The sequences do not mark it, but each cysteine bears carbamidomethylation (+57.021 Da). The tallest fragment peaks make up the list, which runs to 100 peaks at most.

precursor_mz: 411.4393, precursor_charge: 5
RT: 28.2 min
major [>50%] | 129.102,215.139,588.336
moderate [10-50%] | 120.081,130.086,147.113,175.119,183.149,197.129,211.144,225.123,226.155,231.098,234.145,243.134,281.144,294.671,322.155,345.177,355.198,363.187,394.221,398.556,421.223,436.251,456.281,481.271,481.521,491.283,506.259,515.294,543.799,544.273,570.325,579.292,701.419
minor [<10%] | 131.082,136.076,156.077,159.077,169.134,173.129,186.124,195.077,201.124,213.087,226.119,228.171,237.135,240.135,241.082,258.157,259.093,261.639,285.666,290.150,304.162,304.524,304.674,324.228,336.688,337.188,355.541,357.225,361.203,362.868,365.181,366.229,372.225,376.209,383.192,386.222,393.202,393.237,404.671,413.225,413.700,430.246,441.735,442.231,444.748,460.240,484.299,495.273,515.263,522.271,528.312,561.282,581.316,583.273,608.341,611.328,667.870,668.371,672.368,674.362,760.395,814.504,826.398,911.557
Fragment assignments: 147.113 is y(1) | 234.145 is y(2) | 363.187 is y(3) | 491.283 is y(4) | 588.336 is y(5) | 294.671 is y(5)²⁺ | 701.419 is y(6) | 814.504 is y(7) | 911.557 is y(8) | 456.281 is y(8)²⁺ | 304.524 is y(8)³⁺ | 366.229 is y(10)³⁺ | 528.312 is y(14)³⁺ | 243.134 is b(2) | 129.102 is y(1)-H2O | 130.086 is y(1)-NH3 | 345.177 is y(3)-H2O | 570.325 is y(5)-H2O | 285.666 is y(5)-H2O²⁺ | 225.123 is b(2)-H2O | 413.225 is b(7)-NH3²⁺ | 611.328 is b(11)-H2O²⁺ | 667.870 is b(12)-H2O²⁺ | 215.139 is a(2) | 324.228 is internal PLL | 337.188 is internal PKE-H2O | 355.198 is internal PKE | 372.225 is internal KDK | 442.231 is internal PKES | 668.371 is b(12)-H2O²⁺ isotope
Sequence: LEEVKDKDGKPLLPKESK [0.99]
Molecular formula: C91H157N23O30 | Precursor mass error: +6.5 ppm | Share of listed intensity explained: 43% | Bond coverage: 11 of 17 | From protein: Calpastatin (CAST, P20810) | Species: Homo sapiens

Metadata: The sample was taken from Homo sapiens. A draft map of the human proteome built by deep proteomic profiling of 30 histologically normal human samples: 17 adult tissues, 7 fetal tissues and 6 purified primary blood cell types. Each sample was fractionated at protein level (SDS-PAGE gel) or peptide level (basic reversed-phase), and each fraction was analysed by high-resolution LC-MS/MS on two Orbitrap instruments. Experimental condition: clinical group: histologically normal; time: fetal; material: liver; extract: basic reversed-phase peptide fractionation; method: basic reversed-phase fractionation, LTQ Orbitrap Elite; fraction: 32. Proteolysis: trypsin. Which fragmentation method? HCD.